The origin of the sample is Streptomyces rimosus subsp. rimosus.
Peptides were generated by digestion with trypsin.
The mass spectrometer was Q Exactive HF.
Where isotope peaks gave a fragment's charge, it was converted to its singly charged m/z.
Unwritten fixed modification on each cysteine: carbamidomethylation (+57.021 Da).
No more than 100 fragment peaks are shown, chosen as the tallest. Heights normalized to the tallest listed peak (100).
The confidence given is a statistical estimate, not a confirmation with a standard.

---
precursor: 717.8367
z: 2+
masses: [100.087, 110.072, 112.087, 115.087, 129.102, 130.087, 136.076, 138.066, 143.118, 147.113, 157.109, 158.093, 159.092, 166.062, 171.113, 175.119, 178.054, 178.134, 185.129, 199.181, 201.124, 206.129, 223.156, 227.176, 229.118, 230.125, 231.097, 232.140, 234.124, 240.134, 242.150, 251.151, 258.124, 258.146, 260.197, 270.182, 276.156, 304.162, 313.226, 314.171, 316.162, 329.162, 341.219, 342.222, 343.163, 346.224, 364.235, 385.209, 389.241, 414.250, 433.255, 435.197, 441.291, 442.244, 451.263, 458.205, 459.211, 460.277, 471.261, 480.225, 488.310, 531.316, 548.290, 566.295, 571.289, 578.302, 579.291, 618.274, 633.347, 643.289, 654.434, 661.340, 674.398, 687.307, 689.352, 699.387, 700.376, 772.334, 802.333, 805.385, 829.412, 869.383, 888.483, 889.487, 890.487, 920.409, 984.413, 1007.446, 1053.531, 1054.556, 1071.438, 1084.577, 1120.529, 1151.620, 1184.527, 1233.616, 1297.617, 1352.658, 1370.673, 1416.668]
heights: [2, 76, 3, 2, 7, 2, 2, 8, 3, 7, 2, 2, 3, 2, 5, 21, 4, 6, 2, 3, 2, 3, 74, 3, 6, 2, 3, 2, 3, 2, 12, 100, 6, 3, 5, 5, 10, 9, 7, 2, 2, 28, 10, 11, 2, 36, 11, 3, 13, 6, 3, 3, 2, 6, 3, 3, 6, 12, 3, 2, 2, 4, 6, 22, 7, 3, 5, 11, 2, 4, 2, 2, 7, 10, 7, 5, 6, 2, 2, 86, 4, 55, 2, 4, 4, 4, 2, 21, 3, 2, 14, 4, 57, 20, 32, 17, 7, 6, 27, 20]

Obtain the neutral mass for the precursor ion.
By the relation M = (m/z − 1.00728) × 2, M is 1433.659 Da.

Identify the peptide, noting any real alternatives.
HLLSDPEYGTM[Oxidation]R (99%)

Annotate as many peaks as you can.
m/z 110.072: H immonium
m/z 112.087: R-NH3 immonium
m/z 136.076: Y immonium
m/z 157.109: y1-H2O
m/z 158.093: y1-NH3
m/z 175.119: y1
m/z 199.181: int. LL-CO
m/z 201.124: int. LS
m/z 223.156: a2
m/z 227.176: int. LL
m/z 251.151: b2
m/z 346.224: b3-H2O
m/z 364.235: b3
m/z 433.255: b4-H2O
m/z 435.197: y7++
m/z 480.225: y4
m/z 548.290: b5-H2O
m/z 566.295: b5
m/z 579.291: y5-CH4SO
m/z 643.289: y5
m/z 772.334: y6
m/z 805.385: y7-CH4SO
m/z 869.383: y7
m/z 920.409: y8-CH4SO
m/z 984.413: y8
m/z 1007.446: y9-CH4SO
m/z 1071.438: y9
m/z 1120.529: y10-CH4SO
m/z 1184.527: y10
m/z 1233.616: y11-CH4SO
m/z 1297.617: y11

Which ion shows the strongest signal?
Ion b2 is the peak at m/z 251.151: the first 2 residues (HL), charge 1+.